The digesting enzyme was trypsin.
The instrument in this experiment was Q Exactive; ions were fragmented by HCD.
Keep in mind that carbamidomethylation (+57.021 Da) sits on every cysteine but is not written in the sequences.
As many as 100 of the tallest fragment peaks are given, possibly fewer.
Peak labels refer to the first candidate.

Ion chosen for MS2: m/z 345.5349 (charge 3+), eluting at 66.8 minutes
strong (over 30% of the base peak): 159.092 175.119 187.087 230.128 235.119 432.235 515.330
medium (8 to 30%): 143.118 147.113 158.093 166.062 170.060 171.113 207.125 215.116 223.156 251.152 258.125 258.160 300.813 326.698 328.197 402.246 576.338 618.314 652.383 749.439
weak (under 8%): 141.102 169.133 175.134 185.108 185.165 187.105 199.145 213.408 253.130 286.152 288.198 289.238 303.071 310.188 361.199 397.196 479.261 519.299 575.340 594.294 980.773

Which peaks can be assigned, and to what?
  175.119 y1
  402.246 y3
  515.330 y4
  652.383 y5
  326.698 y5++
  749.439 y6
  286.152 b2
  158.093 y1-NH3
  258.160 a2
  159.092 immonium W

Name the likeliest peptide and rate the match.
VWPHLVQR (prob. 99%)

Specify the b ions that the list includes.
b2.